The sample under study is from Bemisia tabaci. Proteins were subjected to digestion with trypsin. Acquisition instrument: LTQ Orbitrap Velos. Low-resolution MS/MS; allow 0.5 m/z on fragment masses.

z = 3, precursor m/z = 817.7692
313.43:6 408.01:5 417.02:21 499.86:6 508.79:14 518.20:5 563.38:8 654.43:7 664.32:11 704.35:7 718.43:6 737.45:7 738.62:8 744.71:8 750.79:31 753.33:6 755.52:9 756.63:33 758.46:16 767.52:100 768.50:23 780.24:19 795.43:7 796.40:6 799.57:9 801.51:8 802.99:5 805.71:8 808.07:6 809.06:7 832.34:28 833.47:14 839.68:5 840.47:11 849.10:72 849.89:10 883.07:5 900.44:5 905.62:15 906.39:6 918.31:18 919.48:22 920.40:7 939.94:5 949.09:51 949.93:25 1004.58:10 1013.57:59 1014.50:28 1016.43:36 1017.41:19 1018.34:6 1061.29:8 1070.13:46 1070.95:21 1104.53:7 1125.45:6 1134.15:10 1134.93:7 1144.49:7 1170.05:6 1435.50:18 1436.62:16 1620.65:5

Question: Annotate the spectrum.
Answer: 664.32 [y5] | 832.34 [y7 +PA] | 919.48 [y8 +S] | 1016.43 [y9 +P] | 508.79 [y9^2] | 654.43 [y11^2 +KY] | 767.52 [y13^2 +PE] | 849.10 [y14^2 +Y] | 905.62 [y15^2 +L] | 949.09 [y16^2 +S] | 1013.57 [y17^2 +E] | 1070.13 [y18^2 +I] | 1134.15 [y19^2 +Q] | 756.63 [y19^3] | 780.24 [y20^3 +A] | 918.31 [b8] | 1144.49 [b10 +PE] | 1435.50 [b12 +KY] | 718.43 [b12^2] | 1104.53 [b19^2] | 939.94 [y16-18^2] | 1004.58 [y17-18^2] | 737.45 [b7-18] | 900.44 [b8-18] | 758.46 [y13-18^2 or b13-17^2] | 833.47 [y7 M+1] | 920.40 [y8 M+1] | 1017.41 [y9 M+1]

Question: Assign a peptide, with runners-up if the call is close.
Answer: LAQIESLYPEKYPSPATYRPK
Conf.: 99%

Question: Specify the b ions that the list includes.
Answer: b8, b10, b12 and b19.

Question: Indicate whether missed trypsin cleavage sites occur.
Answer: The chain stayed uncut after K11, which makes 1.

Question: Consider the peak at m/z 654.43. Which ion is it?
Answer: The m/z 654.43 peak is y11^2, meaning the last 11 residues (KYPSPATYRPK), charge 2+.